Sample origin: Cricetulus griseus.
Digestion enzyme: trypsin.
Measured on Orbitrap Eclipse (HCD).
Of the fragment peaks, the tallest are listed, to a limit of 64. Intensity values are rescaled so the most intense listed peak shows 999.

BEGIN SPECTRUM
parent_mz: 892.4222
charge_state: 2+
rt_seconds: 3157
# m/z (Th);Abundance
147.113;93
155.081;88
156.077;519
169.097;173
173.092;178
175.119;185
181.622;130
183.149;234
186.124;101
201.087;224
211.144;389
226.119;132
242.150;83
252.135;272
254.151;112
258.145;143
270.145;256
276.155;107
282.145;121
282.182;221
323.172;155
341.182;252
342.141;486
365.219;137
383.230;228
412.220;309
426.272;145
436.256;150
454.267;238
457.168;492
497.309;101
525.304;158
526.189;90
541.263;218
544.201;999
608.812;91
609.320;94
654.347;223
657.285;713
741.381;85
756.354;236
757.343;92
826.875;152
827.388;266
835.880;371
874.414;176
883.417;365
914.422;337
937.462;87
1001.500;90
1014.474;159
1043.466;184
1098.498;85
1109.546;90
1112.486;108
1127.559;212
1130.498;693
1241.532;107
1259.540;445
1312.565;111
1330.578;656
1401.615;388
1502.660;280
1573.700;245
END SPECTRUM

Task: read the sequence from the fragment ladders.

The precursor appears at m/z 892.4222 with charge 2+; its neutral mass is 1782.830 Da.

y series, C-terminal end first, starting from the mass of water plus a proton (19.018):
y1 156.077: +137.059 = H
y ion 342.141: +186.064 = perhaps W, or A + D, or E + G (order unknown)
y ion 457.168: +115.027 = possibly D
y ion 544.201: +87.033 = S
y ion 657.285: +113.084 = L/I
y ion 756.354: +99.069 = V
y ion 827.388: +71.034 = A
y ion 914.422: +87.034 = S
y ion 1043.466: +129.044 = E
y ion 1130.498: +87.032 = S
y ion 1259.540: +129.042 = E
y ion 1330.578: +71.038 = A
y ion 1401.615: +71.037 = A
y ion 1502.660: +101.045 = T
y ion 1573.700: +71.040 = A
Last y -> MH+ (whole peptide): 210.14 = perhaps L/I + P (order unknown)

b series, read from the N-terminus, starting from a proton (1.007):
b2 211.144: +210.137 = perhaps L/I + P (order unknown)
b3 282.182: +71.038 = A
b4 383.230: +101.048 = T
b5 454.267: +71.037 = A
b6 525.304: +71.037 = A
b7 654.347: +129.043 = E
b8 741.381: +87.034 = S
b ion 1127.559: +386.178 = an unresolved gap

From these steps alone: <gap 210.137>ATAAESESAVLS<gap 115.027><gap 186.064>H. L stands for leucine or isoleucine, which have the same mass.

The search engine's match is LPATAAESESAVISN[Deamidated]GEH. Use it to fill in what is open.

210.137 Da is LP, whose residues add up to 210.137.
115.027 Da is N[Deamidated], whose residues add up to 115.027.
186.064 Da is GE, whose residues add up to 186.064.
Its calculated mass is 1782.827 Da, and the precursor gives 1782.830.

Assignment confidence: 0.99
Annotated peaks:
155.081  internal AT-H2O
156.077  y1
169.097  internal PA
173.092  internal AT
183.149  a2
201.087  internal AE
211.144  b2
252.135  internal PAT-H2O
258.145  internal SAV
270.145  internal PAT
282.182  b3
341.182  internal PATA
342.141  y3
365.219  b4-H2O
383.230  b4
412.220  internal PATAA
426.272  a5
436.256  b5-H2O
454.267  b5
457.168  y4
497.309  a6
525.304  b6
526.189  y5-H2O
541.263  internal PATAAE
544.201  y5
654.347  b7
657.285  y6
741.381  b8
756.354  y7
826.875  y17-H2O²⁺
827.388  y8
835.880  y17²⁺
883.417  precursor-H2O²⁺
914.422  y9
1043.466  y10
1109.546  b12-H2O
1112.486  y11-H2O
1127.559  b12
1130.498  y11
1241.532  y12-H2O
1259.540  y12
1312.565  y13-H2O
1330.578  y13
1401.615  y14
1502.660  y15
1573.700  y16